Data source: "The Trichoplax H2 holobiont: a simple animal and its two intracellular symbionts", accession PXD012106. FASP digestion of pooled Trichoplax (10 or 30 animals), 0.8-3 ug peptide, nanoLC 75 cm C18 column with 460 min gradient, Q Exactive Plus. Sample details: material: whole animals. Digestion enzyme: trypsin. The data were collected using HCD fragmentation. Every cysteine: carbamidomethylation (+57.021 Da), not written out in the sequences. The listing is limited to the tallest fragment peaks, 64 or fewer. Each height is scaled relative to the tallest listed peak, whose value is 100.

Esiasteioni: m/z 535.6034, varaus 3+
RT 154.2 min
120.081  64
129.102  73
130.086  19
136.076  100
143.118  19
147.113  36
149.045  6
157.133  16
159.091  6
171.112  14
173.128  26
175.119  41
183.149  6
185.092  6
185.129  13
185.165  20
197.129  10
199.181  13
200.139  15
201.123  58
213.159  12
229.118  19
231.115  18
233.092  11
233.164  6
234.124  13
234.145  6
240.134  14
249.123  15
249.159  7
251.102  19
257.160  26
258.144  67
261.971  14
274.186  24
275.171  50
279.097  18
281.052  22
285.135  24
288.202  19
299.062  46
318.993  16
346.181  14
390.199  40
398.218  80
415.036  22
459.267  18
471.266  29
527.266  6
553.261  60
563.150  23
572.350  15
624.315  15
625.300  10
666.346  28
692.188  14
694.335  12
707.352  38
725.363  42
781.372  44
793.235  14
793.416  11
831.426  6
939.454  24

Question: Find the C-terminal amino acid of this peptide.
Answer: The residue is lysine (K).

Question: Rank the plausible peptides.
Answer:
1. IFHPETVDLYDQK, 0.99

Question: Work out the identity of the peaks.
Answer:
mz,ion
136.076,immonium Y
398.218,b3
129.102,y1-H2O
258.144,y2-NH3
120.081,immonium F
553.261,y4
201.123,internal TV
275.171,y2
781.372,y6
725.363,b6
390.199,y3
707.352,b6-H2O
147.113,y1
666.346,y5
173.128,internal TV-CO
257.160,y2-H2O
939.454,b8
285.135,internal FH
130.086,y1-NH3
251.102,internal YD-CO
229.118,internal DL
279.097,internal YD
624.315,b5
233.164,a2

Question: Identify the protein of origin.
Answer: Ras-GAP domain-containing protein (TRIADDRAFT_37304, B3RR54, Trichoplax adhaerens), residues 102 to 114.

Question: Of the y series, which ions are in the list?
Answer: y1, y2, y3, y4, y5 and y6.